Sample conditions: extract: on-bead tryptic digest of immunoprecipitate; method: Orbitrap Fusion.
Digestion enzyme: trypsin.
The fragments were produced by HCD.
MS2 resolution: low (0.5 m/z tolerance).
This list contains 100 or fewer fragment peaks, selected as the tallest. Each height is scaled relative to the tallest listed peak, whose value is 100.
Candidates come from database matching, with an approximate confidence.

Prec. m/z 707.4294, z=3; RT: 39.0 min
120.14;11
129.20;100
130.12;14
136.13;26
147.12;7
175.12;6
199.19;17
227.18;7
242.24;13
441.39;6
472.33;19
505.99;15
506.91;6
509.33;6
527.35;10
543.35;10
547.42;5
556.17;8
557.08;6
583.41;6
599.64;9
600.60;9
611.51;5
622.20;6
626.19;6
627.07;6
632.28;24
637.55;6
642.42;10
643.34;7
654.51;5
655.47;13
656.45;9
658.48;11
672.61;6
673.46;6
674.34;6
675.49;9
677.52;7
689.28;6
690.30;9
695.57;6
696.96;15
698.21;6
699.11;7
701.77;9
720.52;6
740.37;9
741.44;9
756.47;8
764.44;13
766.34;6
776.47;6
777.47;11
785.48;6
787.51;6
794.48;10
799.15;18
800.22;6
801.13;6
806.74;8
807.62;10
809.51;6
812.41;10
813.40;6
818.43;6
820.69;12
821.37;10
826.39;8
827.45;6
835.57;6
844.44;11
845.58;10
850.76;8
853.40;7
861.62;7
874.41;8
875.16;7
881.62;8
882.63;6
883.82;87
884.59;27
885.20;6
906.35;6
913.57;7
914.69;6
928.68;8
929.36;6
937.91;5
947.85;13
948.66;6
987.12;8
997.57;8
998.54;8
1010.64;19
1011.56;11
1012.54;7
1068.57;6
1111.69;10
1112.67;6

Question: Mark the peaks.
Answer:
mz,ion
147.12,y1 +K
472.33,y4 +PVE
543.35,y5 +A
642.42,y6 +V
812.41,y8 +AV
913.57,y9 +T
1010.64,y10 +P
505.99,y10 2+
1111.69,y11 +T
806.74,y16 2+
883.82,y18 2+ +PG
947.85,y19 2+ +K
632.28,y19 3+
227.18,b2 +IL
881.62,b9
690.30,b14 2+
129.20,y1-H2O
794.48,y8-H2O
199.19,a2
556.17,b11 2+ or y11 2+
740.37,b15 2+ or a8
701.77,p-H2O 3+
813.40,y8 isotope
1011.56,y10 isotope
1112.67,y11 isotope

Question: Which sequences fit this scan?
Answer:
* ILKPGSTALKTPTAVVAPVEK [firm, 99%]

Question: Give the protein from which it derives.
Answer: CAP-Gly domain-containing linker protein 1 (CLIP1, P30622), residues 15 to 35.

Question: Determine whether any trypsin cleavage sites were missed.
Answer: The peptide has 1, after K10.